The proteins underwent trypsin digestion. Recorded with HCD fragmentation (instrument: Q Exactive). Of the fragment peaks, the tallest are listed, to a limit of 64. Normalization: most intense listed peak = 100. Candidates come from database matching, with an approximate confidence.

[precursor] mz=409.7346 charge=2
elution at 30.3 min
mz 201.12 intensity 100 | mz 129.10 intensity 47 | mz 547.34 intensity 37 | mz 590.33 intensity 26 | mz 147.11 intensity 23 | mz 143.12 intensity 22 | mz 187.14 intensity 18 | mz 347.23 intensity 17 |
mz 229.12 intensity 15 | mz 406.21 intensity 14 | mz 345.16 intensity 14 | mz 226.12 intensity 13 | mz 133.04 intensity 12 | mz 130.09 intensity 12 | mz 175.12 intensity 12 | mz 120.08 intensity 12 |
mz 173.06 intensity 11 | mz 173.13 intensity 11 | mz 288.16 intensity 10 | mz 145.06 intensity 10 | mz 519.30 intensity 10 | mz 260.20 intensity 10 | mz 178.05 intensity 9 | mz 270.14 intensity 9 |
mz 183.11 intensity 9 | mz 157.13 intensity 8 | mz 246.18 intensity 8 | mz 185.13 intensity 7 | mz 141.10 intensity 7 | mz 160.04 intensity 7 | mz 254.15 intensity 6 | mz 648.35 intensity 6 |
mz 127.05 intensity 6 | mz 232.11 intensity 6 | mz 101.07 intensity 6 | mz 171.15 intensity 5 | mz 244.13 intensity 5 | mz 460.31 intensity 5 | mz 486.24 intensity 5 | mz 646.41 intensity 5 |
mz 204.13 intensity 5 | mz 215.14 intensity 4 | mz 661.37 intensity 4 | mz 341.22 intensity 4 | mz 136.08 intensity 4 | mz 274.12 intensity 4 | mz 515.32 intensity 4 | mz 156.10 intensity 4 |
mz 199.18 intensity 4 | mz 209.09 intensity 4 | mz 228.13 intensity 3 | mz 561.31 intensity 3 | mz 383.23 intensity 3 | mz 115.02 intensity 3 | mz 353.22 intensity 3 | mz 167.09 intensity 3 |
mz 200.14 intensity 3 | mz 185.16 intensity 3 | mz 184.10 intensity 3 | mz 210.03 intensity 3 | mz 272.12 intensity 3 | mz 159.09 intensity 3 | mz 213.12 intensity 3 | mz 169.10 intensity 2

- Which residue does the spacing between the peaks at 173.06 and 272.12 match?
  The gap amounts to 99.06; the matching residue is valine (V) at residue mass 99.07.

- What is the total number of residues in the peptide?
  The peptide is 8 residues long.

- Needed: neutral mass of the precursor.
  Computed: 817.455 Da. Method: (m/z − 1.00728) × 2.

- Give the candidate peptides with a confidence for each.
    DGVSLSLK: near certain, 99%

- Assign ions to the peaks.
  - 129.10: y1-H2O
- 130.09: y1-NH3
- 145.06: a2
- 147.11: y1
- 173.06: b2
- 244.13: a3
- 260.20: y2
- 270.14: internal SLS-H2O
- 272.12: b3
- 288.16: internal SLS
- 347.23: y3
- 460.31: y4
- 547.34: y5
- 646.41: y6

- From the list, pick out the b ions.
  b2 and b3.

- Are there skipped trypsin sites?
  None were missed.

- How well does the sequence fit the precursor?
  The deviation from the calculated m/z of 409.7345 is +0.1 ppm.